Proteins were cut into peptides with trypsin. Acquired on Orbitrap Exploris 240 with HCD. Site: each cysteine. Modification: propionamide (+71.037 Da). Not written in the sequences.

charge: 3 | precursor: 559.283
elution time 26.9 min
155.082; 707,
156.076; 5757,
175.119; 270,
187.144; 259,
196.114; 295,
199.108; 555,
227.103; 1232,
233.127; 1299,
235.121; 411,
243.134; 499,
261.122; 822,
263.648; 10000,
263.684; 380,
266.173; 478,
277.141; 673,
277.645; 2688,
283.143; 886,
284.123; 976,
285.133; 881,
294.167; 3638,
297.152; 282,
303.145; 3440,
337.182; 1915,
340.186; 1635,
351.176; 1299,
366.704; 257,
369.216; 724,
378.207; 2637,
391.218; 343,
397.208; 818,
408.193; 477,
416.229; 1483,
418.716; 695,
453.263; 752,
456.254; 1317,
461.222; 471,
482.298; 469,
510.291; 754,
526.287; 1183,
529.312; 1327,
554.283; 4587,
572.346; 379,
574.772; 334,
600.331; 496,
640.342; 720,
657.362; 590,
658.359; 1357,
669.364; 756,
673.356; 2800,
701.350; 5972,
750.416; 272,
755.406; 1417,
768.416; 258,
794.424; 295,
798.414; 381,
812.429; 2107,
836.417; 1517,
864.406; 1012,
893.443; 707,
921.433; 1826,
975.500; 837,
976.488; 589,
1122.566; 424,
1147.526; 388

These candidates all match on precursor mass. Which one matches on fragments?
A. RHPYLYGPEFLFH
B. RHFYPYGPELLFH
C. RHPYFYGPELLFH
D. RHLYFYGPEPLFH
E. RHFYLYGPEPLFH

Result: C, RHPYFYGPELLFH.

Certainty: 99%
Fragment ions: {"155.082": "internal GP", "156.076": "y1", "196.114": "b3++", "199.108": "internal PE-CO", "227.103": "internal PE", "233.127": "internal PY-CO", "235.121": "internal HP", "243.134": "internal EL", "261.122": "internal PY", "266.173": "a2", "277.141": "b2-NH3", "277.645": "b4++", "284.123": "internal GPE", "285.133": "y2-H2O", "294.167": "b2", "303.145": "y2", "340.186": "internal PEL", "351.176": "b5++", "378.207": "y6++", "391.218": "b3", "397.208": "internal GPEL", "408.193": "internal PYF", "416.229": "y3", "461.222": "b7++", "526.287": "a4", "529.312": "y4", "554.283": "b4", "640.342": "y5-H2O", "658.359": "y5", "673.356": "a5", "701.350": "b5", "755.406": "y6", "794.424": "y7-H2O", "812.429": "y7", "836.417": "a6", "864.406": "b6", "893.443": "a7", "921.433": "b7", "975.500": "y8", "1122.566": "y9", "1147.526": "b9"}